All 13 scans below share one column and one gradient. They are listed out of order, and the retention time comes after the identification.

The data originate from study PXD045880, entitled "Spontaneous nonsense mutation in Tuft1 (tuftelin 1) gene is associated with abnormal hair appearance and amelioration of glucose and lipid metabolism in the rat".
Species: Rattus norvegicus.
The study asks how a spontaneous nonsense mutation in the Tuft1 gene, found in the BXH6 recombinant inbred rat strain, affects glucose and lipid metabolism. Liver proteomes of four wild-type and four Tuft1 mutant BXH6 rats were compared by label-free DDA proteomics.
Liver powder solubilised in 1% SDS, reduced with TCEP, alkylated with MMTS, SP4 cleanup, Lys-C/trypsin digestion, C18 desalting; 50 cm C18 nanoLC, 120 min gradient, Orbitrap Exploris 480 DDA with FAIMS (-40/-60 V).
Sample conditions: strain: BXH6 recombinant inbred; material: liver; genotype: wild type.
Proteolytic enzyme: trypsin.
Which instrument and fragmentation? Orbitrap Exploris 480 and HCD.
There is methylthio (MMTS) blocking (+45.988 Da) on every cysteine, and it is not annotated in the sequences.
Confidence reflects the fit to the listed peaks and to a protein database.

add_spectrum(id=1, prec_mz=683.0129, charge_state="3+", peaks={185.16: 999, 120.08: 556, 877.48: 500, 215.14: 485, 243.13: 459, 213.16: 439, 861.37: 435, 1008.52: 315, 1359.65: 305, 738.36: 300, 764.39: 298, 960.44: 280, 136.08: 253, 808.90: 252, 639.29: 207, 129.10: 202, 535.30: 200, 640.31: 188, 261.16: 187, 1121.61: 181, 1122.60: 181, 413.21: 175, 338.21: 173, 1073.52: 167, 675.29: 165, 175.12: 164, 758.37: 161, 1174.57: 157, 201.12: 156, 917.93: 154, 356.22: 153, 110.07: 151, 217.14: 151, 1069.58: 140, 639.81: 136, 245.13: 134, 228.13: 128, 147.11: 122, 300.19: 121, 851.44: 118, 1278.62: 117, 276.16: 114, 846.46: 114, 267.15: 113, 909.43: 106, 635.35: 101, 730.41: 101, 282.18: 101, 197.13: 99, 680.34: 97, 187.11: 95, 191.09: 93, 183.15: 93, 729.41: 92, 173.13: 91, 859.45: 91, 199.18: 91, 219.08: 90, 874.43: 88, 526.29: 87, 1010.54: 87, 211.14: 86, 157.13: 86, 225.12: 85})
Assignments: 276.16 y2 +KE | 413.21 y3 +H | 526.29 y4 +L | 675.29 y5 +C | 861.37 y6 +W | 960.44 y7 +V | 1073.52 y8 +L | 1174.57 y9 +T | 1359.65 y11 +GQ | 680.34 y11²⁺ | 758.37 y13²⁺ +GV | 808.90 y14²⁺ +T | 874.43 y15²⁺ +M | 917.93 y16²⁺ +S | 213.16 b2 +VL | 300.19 b3 +S | 909.43 y16-NH3²⁺ | 282.18 b3-H2O | 1069.58 b11-H2O | 185.16 a2 | 110.07 imm. H
Leading candidate: VLSMTGVGQTLVWCLHKE - almost certain
Recorded at 113.4 min

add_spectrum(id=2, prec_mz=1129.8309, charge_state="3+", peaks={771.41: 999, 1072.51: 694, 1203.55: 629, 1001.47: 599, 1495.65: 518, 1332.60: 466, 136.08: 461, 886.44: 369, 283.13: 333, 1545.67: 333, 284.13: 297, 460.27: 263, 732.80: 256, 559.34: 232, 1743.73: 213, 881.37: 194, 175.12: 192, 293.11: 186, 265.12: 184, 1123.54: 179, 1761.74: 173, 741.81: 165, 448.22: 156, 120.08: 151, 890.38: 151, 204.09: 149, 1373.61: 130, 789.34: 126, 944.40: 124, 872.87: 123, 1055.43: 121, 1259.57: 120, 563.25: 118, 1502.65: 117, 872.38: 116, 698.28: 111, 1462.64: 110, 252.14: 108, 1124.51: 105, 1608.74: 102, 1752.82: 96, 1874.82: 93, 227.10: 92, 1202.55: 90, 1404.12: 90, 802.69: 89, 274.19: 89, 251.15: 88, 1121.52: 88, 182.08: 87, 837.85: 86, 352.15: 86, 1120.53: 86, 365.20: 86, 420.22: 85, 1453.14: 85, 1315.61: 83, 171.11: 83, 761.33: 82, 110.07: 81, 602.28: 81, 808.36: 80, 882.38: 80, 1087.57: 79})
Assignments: 175.12 y1 +R | 274.19 y2 +V | 460.27 y3 +W | 559.34 y4 +V | 771.41 y6 +PD | 886.44 y7 +D | 1001.47 y8 +D | 1072.51 y9 +A | 1203.55 y10 +M | 602.28 y10²⁺ | 1332.60 y11 +E | 1495.65 y12 +Y | 1608.74 y13 +I | 1752.82 y15 +GS | 1404.12 y25²⁺ | 1545.67 y28²⁺ +PAD | 227.10 b2 +EP | 890.38 b18²⁺ | 1453.14 y26-NH3²⁺ | 448.22 b5-H2O | 563.25 b6-H2O | 1373.61 b14-H2O | 1502.65 b15-H2O | 837.85 b17-H2O²⁺ | 1761.74 b18-H2O | 881.37 b18-H2O²⁺ | 1874.82 b19-H2O | 265.12 int(YE-CO) | 284.13 int(PAD) | 293.11 int(YE) | 110.07 imm. H | 136.08 imm. Y
Leading candidate: EPAPADGSALEHSEEDGSIYEMADDPDVWVR - almost certain
Recorded at 99.3 min

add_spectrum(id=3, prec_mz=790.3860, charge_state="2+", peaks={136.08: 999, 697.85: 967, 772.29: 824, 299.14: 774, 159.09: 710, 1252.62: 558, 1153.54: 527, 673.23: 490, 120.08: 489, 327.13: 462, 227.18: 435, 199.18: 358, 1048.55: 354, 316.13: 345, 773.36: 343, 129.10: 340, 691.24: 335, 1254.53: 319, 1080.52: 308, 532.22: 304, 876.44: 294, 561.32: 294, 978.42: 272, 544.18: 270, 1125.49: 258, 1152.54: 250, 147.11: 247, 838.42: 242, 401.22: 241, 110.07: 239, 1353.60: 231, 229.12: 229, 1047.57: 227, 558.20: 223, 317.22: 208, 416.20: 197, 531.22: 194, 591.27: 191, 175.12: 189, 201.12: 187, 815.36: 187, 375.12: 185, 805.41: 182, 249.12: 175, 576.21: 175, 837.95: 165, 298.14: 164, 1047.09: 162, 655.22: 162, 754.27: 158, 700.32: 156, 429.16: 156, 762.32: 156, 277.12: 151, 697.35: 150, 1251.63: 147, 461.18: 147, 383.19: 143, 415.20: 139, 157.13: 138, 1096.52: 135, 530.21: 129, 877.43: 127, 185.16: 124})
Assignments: 175.12 y1 +R | 401.22 y3 +PE | 700.32 y6 +SPD | 815.36 y7 +D | 978.42 y8 +Y | 1125.49 y9 +F | 1254.53 y10 +E | 1353.60 y11 +V | 227.18 b2 +LL | 199.18 a2 | 120.08 imm. F | 136.08 imm. Y
Leading candidate: LLVEFYDSPDPER - almost certain
Recorded at 85.2 min

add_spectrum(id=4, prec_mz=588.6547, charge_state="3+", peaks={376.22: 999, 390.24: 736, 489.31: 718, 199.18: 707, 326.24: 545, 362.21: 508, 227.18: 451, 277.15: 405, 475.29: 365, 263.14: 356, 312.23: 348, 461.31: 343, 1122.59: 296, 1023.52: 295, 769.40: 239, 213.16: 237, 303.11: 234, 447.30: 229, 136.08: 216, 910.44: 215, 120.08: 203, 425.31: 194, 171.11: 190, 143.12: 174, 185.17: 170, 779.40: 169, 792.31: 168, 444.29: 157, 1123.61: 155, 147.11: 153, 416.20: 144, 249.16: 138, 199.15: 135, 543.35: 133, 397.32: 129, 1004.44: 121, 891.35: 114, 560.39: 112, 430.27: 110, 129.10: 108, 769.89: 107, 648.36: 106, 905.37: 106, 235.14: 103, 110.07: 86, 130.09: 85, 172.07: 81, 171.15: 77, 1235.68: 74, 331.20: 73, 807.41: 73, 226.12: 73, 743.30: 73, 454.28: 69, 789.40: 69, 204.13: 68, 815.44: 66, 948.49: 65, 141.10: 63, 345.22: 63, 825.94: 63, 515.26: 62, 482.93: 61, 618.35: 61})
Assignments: 147.11 y1 +K | 204.13 y2 +G | 454.28 y4 +HL | 648.36 y6 +GH | 779.40 y7 +M | 910.44 y8 +M | 1023.52 y9 +I | 1122.59 y10 +V | 1235.68 y11 +I | 618.35 y11²⁺ | 769.40 y14²⁺ +GNM | 825.94 y15²⁺ +L | 227.18 b2 +LL | 129.10 y1-H2O | 130.09 y1-NH3 | 199.18 a2 | 303.11 int(GNM) | 326.24 int(IVI) | 416.20 int(LGNM) | 110.07 imm. H
Leading candidate: LLGNMIVIMMGHHLGK - almost certain
Recorded at 90.7 min

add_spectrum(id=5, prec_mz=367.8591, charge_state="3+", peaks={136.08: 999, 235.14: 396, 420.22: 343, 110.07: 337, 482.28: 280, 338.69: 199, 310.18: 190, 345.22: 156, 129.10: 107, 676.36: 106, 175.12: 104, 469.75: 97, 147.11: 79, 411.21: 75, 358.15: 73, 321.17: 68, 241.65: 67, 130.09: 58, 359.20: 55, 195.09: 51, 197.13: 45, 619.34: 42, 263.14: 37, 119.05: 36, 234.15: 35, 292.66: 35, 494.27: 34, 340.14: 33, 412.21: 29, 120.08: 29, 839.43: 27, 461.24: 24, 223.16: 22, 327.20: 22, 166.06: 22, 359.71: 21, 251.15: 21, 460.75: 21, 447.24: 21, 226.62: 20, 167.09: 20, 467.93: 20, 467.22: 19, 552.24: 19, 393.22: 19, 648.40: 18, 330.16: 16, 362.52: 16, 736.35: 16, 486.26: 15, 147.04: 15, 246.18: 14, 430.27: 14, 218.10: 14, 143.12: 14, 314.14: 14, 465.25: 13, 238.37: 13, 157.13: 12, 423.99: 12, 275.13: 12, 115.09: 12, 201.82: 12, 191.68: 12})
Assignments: 175.12 y1 +R | 345.22 y3 +GI | 482.28 y4 +H | 241.65 y4²⁺ | 619.34 y5 +H | 310.18 y5²⁺ | 676.36 y6 +G | 338.69 y6²⁺ | 839.43 y7 +Y | 420.22 y7²⁺ | 469.75 y8²⁺ +V | 263.14 b2 +YV | 465.25 y4-NH3 | 235.14 a2 | 167.09 int(GH-CO) | 195.09 int(GH) | 275.13 int(HH) | 358.15 int(YGH) | 110.07 imm. H | 136.08 imm. Y
Leading candidate: YVYGHHGIR - almost certain
Recorded at 20.5 min

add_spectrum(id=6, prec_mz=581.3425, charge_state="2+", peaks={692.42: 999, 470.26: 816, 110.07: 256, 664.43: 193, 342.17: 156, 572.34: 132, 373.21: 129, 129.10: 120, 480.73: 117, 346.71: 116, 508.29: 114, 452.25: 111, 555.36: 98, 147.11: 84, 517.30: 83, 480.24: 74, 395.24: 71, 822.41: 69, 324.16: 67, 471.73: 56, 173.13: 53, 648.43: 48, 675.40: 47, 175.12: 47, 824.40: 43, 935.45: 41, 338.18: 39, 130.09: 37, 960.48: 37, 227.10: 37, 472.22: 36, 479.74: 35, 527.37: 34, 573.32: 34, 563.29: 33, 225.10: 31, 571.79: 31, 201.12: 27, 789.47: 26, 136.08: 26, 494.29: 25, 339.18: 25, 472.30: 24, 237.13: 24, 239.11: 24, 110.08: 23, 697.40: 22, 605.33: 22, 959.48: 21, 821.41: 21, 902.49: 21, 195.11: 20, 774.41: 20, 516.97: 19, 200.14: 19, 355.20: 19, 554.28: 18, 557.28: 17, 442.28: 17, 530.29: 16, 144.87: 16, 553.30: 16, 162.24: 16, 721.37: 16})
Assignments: 147.11 y1 +K | 373.21 y3 +PE | 470.26 y4 +P | 442.28 b4 | 555.36 b5 +L | 692.42 b6 +H | 346.71 b6²⁺ | 789.47 b7 +P | 395.24 b7²⁺ | 508.29 b9²⁺ +PE | 129.10 y1-H2O | 130.09 y1-NH3 | 452.25 y4-H2O | 774.41 y7-NH3 | 494.29 y9-H2O²⁺ | 675.40 b6-NH3 | 527.37 a5 | 664.43 a6 | 572.34 precursor-H2O²⁺ | 195.11 int(PP) | 227.10 int(PE) | 324.16 int(PPE) | 110.07 imm. H
Leading candidate: RLTALHPPEK - highly likely
Recorded at 24.8 min

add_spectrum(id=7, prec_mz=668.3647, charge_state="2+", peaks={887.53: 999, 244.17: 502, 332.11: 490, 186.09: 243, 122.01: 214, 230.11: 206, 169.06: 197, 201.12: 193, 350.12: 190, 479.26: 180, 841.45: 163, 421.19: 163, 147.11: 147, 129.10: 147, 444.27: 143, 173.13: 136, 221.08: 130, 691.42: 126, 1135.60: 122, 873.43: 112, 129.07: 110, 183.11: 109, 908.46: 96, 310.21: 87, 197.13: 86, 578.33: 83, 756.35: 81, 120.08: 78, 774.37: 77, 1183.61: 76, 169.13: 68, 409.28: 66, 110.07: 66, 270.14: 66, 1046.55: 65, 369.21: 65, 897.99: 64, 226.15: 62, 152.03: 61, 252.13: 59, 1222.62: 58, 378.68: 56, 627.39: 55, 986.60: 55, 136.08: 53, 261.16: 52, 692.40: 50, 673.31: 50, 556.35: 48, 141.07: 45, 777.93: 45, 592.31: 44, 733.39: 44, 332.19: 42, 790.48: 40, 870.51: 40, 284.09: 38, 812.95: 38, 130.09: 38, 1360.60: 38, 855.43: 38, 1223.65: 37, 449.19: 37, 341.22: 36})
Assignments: 147.11 y1 +K | 261.16 y2 +N | 332.19 y3 +A | 479.26 y4 +F | 578.33 y5 +V | 691.42 y6 +L | 790.48 y7 +V | 887.53 y8 +P | 444.27 y8²⁺ | 986.60 y9 +V | 1135.60 y10 +C | 1222.62 y11 +S | 201.12 b2 +LS | 350.12 b3 +C | 449.19 b4 +V | 129.10 y1-H2O | 130.09 y1-NH3 | 870.51 y8-NH3 | 183.11 b2-H2O | 332.11 b3-H2O | 173.13 a2 | 421.19 a4 | 169.13 int(VP-CO) | 186.09 int(AN) | 197.13 int(VP) | 310.21 int(PVL) | 409.28 int(VPVL) | 556.35 int(PVLVF) | 627.39 int(PVLVFA) | 120.08 imm. F
Leading candidate: LSCVPVLVFANK - almost certain
Recorded at 110.2 min

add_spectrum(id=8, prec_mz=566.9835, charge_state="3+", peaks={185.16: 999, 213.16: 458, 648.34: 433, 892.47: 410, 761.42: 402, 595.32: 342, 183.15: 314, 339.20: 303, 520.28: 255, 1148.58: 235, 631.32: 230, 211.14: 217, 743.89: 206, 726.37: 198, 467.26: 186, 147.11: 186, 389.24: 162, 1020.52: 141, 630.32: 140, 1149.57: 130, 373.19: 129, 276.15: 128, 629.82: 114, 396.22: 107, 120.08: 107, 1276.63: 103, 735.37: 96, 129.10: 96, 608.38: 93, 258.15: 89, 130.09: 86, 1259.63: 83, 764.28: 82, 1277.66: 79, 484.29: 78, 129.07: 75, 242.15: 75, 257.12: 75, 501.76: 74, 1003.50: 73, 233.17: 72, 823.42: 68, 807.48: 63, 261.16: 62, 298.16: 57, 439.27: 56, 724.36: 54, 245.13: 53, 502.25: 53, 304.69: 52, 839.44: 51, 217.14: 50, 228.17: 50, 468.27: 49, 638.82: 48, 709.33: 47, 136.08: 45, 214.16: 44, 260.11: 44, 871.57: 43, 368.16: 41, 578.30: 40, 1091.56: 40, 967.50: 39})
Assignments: 147.11 y1 +K | 276.15 y2 +E | 389.24 y3 +L | 520.28 y4 +M | 648.34 y5 +Q | 761.42 y6 +L | 892.47 y7 +M | 1020.52 y8 +Q | 1091.56 y9 +A | 1148.58 y10 +G | 1276.63 y11 +Q | 638.82 y11²⁺ | 743.89 y13²⁺ +PL | 213.16 b2 +IV | 608.38 b6 | 807.48 b8 +AQ | 129.10 y1-H2O | 130.09 y1-NH3 | 258.15 y2-H2O | 631.32 y5-NH3 | 1003.50 y8-NH3 | 501.76 y8-H2O²⁺ | 502.25 y8-NH3²⁺ | 629.82 y11-H2O²⁺ | 735.37 y13-NH3²⁺ | 185.16 a2 | 129.07 int(GA) | 183.15 int(PL-CO) | 211.14 int(PL) | 217.14 int(ML-CO) | 242.15 int(LQ) | 245.13 int(ML) | 257.12 int(QGA) | 260.11 int(QM) | 339.20 int(PLQ) | 373.19 int(QML) | 396.22 int(PLQG) | 467.26 int(PLQGA) | 595.32 int(PLQGAQ) | 630.32 y11-H2O²⁺ M+1
Leading candidate: IVPLQGAQMLQMLEK - almost certain
Recorded at 107.6 min

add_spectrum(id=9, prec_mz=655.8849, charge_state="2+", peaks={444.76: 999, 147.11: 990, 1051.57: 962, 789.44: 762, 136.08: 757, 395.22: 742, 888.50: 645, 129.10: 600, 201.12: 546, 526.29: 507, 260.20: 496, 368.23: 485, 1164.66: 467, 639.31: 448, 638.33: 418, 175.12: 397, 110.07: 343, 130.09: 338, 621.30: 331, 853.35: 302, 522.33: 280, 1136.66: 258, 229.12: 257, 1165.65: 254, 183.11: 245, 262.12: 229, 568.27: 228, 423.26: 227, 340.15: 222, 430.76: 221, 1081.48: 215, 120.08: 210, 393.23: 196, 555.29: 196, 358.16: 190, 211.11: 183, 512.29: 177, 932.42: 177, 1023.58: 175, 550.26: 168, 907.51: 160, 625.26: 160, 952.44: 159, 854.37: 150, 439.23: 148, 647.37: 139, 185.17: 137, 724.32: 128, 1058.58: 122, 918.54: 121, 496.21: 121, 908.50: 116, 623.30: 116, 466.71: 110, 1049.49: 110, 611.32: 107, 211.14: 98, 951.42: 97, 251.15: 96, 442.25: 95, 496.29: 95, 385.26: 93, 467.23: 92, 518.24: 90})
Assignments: 147.11 y1 +K | 260.20 y2 +I | 423.26 y3 +Y | 522.33 y4 +V | 918.54 y8 | 393.23 b3 +RVH | 789.44 b7 | 395.22 b7²⁺ | 888.50 b8 +V | 444.76 b8²⁺ | 1051.57 b9 +Y | 526.29 b9²⁺ | 1164.66 b10 +I | 129.10 y1-H2O | 130.09 y1-NH3 | 1136.66 y10-H2O | 1023.58 a9 | 647.37 precursor-NH3²⁺ | 201.12 int(LD-CO) | 229.12 int(LD) | 110.07 imm. H | 136.08 imm. Y
Leading candidate: RVHPALDVYIK - almost certain
Recorded at 40.6 min

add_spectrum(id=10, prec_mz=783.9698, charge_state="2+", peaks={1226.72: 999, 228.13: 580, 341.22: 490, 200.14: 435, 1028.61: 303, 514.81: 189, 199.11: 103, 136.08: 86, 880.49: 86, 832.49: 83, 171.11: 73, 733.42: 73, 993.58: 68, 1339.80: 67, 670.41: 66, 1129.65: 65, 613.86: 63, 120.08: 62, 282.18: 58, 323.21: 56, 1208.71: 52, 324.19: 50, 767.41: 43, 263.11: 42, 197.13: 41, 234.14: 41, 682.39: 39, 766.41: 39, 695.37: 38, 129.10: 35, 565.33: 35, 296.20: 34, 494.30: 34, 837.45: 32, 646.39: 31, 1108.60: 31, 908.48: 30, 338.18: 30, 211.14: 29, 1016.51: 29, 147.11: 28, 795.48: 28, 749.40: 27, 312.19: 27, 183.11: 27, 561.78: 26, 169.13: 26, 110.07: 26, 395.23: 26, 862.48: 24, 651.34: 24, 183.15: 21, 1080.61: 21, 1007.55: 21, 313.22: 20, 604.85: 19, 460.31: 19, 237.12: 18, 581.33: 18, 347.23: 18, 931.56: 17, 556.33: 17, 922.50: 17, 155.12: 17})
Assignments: 147.11 y1 +K | 234.14 y2 +S | 347.23 y3 +I | 460.31 y4 +L | 646.39 y5 +W | 733.42 y6 +S | 832.49 y7 +V | 931.56 y8 +V | 1028.61 y9 +P | 514.81 y9²⁺ | 1129.65 y10 +T | 565.33 y10²⁺ | 1226.72 y11 +P | 613.86 y11²⁺ | 1339.80 y12 +L | 670.41 y12²⁺ | 228.13 b2 +NL | 341.22 b3 +L | 129.10 y1-H2O | 556.33 y10-H2O²⁺ | 1208.71 y11-H2O | 604.85 y11-H2O²⁺ | 323.21 b3-H2O | 324.19 b3-NH3 | 200.14 a2 | 313.22 a3 | 169.13 int(PV-CO) | 171.11 int(PT-CO) | 183.15 int(LP-CO) | 197.13 int(PV) | 199.11 int(PT) | 211.14 int(LP) | 296.20 int(PVV) | 312.19 int(LPT) | 395.23 int(PTPV) | 494.30 int(PTPVV) | 581.33 int(PTPVVS) | 682.39 int(PVVSWL)
Leading candidate: NLLPTPVVSWLISK - almost certain
Recorded at 123.6 min

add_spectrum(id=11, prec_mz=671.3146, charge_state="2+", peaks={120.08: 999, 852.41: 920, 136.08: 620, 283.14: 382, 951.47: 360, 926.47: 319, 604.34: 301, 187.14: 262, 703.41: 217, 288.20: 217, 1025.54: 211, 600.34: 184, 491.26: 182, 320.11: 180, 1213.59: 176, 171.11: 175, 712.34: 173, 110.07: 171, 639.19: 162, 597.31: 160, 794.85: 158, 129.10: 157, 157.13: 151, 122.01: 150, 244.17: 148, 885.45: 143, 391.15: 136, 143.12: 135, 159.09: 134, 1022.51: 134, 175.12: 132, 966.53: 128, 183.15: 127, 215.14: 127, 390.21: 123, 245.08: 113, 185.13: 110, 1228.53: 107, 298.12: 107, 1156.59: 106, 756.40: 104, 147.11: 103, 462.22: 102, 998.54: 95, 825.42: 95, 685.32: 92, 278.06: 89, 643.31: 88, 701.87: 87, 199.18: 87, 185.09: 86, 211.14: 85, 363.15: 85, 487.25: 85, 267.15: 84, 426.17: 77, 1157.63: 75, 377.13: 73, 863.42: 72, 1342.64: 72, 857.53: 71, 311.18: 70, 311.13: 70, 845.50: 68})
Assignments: 175.12 y1 +R | 390.21 y4 +GAS | 491.26 y5 +T | 604.34 y6 +L | 703.41 y7 +V | 852.41 y8 +C | 951.47 y9 +V | 1022.51 y10 +A | 1228.53 y12 +GC | 171.11 b2 +LG | 320.11 b3 +C | 391.15 b4 +A | 143.12 a2 | 363.15 a4 | 278.06 int(GCA) | 377.13 int(GCAV)
Leading candidate: LGCAVCVLTGASR - almost certain
Recorded at 101.1 min

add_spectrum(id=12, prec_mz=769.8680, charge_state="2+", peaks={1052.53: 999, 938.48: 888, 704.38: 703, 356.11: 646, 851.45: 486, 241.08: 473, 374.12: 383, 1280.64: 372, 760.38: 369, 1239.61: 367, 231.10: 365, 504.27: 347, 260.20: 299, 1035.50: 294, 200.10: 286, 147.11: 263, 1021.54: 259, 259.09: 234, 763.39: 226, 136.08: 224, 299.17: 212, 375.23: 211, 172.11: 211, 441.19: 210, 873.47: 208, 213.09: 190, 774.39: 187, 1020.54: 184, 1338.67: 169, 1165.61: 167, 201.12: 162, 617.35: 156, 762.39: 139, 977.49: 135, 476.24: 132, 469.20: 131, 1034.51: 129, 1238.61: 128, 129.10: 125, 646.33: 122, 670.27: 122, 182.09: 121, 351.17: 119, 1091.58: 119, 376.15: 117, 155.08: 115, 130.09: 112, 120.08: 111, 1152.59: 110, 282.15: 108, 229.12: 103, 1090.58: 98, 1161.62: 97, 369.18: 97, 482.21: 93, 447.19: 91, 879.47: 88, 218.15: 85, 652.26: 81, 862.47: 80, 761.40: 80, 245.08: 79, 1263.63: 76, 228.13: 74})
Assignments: 147.11 y1 +K | 260.20 y2 +L | 375.23 y3 +D | 504.27 y4 +E | 617.35 y5 +I | 704.38 y6 +S | 851.45 y7 +F | 938.48 y8 +S | 1052.53 y9 +N | 1165.61 y10 +L | 1280.64 y11 +D | 259.09 b2 +EE | 374.12 b3 +D | 129.10 y1-H2O | 130.09 y1-NH3 | 1034.51 y9-H2O | 1035.50 y9-NH3 | 241.08 b2-H2O | 356.11 b3-H2O | 469.20 b4-H2O | 670.27 b6-H2O | 231.10 a2 | 201.12 int(SI) | 228.13 int(LN) | 229.12 int(DL) | 245.08 int(ED) | 120.08 imm. F
Leading candidate: EEDLNSFSIEDLK - almost certain
Another precursor seems to contribute: QAVSMFVQAVEEAK, 2+, precursor 768.90. Ions: 200.10 b2 | 218.15 y2 | 299.17 b3 | 476.24 y4 | 873.47 y8 | 1020.54 y9 | 1238.61 y11
Recorded at 88.0 min

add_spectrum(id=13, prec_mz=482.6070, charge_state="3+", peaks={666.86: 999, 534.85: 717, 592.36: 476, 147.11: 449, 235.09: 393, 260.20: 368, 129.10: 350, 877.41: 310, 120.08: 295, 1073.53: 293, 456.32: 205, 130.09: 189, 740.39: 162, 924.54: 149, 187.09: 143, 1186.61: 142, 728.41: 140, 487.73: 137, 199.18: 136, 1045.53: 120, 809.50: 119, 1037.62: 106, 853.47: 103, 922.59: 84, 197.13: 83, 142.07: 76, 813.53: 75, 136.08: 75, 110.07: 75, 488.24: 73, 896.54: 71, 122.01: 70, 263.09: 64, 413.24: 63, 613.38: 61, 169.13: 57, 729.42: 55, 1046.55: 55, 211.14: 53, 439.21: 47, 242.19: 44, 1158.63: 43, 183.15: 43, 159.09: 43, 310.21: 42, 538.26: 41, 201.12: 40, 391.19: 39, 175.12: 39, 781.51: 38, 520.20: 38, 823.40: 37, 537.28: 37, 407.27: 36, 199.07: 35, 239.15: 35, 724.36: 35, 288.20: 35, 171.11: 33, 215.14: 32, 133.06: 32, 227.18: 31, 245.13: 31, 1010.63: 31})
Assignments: 147.11 y1 +K | 260.20 y2 +L | 456.32 y4 +PV | 407.27 y7²⁺ +PFL | 534.85 y9²⁺ +VR | 592.36 y10²⁺ +D | 666.86 y11²⁺ +C | 263.09 b2 +LC | 877.41 b7 | 439.21 b7²⁺ | 1186.61 b10 +LPV | 129.10 y1-H2O | 130.09 y1-NH3 | 242.19 y2-H2O | 235.09 a2 | 169.13 int(PV-CO) | 183.15 int(LP-CO) | 197.13 int(PV) | 211.14 int(LP) | 245.13 int(PF) | 310.21 int(LPV) | 520.20 int(CDVR) | 120.08 imm. F
Leading candidate: LCDVRPFLPVLK - almost certain
Recorded at 101.6 min